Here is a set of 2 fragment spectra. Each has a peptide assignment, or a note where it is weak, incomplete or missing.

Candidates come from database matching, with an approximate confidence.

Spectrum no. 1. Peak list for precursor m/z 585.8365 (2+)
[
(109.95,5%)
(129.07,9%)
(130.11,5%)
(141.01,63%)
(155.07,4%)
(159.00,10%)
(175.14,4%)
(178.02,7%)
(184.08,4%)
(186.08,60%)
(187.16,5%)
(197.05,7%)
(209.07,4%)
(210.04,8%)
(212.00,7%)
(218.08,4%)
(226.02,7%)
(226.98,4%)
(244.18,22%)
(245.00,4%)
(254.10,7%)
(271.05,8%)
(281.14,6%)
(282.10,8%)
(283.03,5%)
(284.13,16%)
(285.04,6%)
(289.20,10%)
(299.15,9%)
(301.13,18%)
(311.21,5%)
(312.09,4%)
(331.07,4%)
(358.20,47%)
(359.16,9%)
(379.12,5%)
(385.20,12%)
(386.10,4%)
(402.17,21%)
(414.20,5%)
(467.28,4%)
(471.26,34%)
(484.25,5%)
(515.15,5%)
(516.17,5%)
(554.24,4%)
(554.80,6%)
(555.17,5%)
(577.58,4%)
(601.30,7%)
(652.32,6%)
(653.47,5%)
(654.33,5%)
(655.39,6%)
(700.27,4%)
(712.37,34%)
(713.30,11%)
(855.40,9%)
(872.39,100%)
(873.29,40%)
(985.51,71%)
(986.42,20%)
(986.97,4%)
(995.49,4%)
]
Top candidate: [Carbamidomethyl]-KLC[Carbamidomethyl]GAILGGPK, probability 0.60; alternatively K[Carbamidomethyl]LC[Carbamidomethyl]GAILGGPK, probability 0.30
The peaks do not settle the modification site.
Explained peaks for the first candidate: 129.07 (y1-H2O), 186.08 (b1), 226.02 (y2-H2O), 244.18 (y2), 281.14 (b2-H2O), 282.10 (b2-NH3), 284.13 (y3-NH3), 299.15 (b2), 301.13 (y3), 358.20 (y4), 359.16 (y4 iso1), 471.26 (y5), 516.17 (b4), 655.39 (y7), 700.27 (b6), 712.37 (y8), 713.30 (y8 iso1), 855.40 (y9-NH3), 872.39 (y9), 873.29 (y9 iso1), 985.51 (y10), 986.42 (y10 iso1)

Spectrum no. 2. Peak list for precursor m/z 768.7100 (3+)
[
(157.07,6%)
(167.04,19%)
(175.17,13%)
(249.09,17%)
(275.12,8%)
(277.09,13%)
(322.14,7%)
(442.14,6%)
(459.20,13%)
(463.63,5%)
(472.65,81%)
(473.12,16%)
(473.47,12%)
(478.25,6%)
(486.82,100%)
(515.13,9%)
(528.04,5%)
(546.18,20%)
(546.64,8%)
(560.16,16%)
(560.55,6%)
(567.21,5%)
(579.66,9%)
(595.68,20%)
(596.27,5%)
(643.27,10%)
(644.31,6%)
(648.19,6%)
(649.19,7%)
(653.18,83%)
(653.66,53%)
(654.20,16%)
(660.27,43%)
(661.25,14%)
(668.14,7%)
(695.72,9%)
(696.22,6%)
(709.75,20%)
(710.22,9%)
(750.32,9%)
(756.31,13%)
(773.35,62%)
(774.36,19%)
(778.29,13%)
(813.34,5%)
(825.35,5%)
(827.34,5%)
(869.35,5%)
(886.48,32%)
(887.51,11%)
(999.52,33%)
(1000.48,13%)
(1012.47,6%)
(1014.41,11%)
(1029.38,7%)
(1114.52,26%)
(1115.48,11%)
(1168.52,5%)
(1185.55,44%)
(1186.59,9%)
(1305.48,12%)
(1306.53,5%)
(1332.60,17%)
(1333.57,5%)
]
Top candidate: FETDREH[Carbamidomethyl]FADLLLSNHFR, probability 0.80
Explained peaks: 157.07 (y1-H2O), 175.17 (y1), 249.09 (a2), 277.09 (b2), 322.14 (y2), 442.14 (y3-NH3), 459.20 (y3), 486.82 (b7++), 560.16 (b8++), 595.68 (b9++), 643.27 (y5-NH3 or y15+++), 649.19 (b5), 653.18 (b10++), 660.27 (y5), 661.25 (y5 iso1), 709.75 (b11++), 750.32 (a6), 756.31 (y6-NH3), 773.35 (y6), 774.36 (y6 iso1), 778.29 (b6), 869.35 (y7-NH3), 886.48 (y7), 887.51 (y7 iso1), 999.52 (y8), 1000.48 (y8 iso1), 1014.41 (y16++), 1114.52 (y9), 1115.48 (y9 iso1), 1168.52 (y10-NH3), 1185.55 (y10), 1186.59 (y10 iso1), 1305.48 (b10), 1306.53 (b10 iso1), 1332.60 (y11), 1333.57 (y11 iso1)

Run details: Digestion: trypsin. Fragmentation method: HCD. MS2 resolution: low (0.5 m/z tolerance).